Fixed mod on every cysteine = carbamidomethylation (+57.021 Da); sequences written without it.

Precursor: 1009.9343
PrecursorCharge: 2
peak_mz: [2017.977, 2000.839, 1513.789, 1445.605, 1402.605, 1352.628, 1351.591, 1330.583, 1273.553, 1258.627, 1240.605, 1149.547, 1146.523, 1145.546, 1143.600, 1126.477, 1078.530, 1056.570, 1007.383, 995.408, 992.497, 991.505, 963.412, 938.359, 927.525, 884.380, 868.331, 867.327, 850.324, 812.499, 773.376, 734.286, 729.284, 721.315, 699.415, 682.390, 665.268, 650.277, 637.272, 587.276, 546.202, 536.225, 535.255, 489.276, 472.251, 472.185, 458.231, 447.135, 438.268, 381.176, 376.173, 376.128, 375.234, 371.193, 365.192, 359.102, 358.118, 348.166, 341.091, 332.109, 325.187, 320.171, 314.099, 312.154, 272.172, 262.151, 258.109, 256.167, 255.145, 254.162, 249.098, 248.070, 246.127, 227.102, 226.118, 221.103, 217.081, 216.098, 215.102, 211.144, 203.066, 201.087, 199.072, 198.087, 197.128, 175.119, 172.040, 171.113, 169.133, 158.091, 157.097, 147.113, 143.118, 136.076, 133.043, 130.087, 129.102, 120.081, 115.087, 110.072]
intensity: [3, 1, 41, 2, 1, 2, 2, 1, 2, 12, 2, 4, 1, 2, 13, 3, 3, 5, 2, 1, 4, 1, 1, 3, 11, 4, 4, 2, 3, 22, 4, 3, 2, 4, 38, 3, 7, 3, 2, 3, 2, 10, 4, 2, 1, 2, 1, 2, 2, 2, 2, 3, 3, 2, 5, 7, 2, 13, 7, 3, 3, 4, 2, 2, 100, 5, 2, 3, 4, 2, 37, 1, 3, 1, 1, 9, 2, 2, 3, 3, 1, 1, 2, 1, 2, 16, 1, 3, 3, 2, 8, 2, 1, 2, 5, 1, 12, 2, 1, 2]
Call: QSCLQEFNQYAN[+0.9840]CIDK (confidence 90%)
PTMs: deamidation on N12 | Chemical formula: C84H127N23O31S2 | Precursor mass error: +1.5 ppm | Intensity explained: 13% | Backbone bonds with an ion: 10 of 15 | Protein match: NADH dehydrogenase [ubiquinone] 1 alpha subcomplex subunit 8 (LOC118280021, A0A2H1VPT1) | Location: 78-93 | Organism: Spodoptera frugiperda | Order not fixed by the main ion series: Q1-S2, L4-Q5, N8-Q9, C13-D15
Fragment ions: immonium F 120.081, y1-H2O 129.102, y1-NH3 130.087, immonium C(cam) 133.043, immonium Y 136.076, y1 147.113, b2-H2O 198.087, b2-NH3 199.072, b2 216.098, b3-H2O 358.118, b3-NH3 359.102, b3 376.128, b4-NH3 472.185, y4 535.255, y10(2+) 637.272, y5 650.277, y6 721.315, b6-NH3 729.284, y7 884.380, y8-NH3 995.408, y9 1126.477, y10 1273.553, b11-H2O 1351.591, y11 1402.605

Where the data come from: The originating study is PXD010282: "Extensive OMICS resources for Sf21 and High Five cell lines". The study's record names Spodoptera frugiperda and Trichoplusia ni. Conditions of this sample: strain: Sf21; material: cells; extract: tryptic peptides, high pH reversed-phase prefractionated; method: MaxQuant Andromeda peak list, HCD FTMS. Cleavage enzyme: trypsin. Where isotope peaks gave a fragment's charge, it was converted to its singly charged m/z.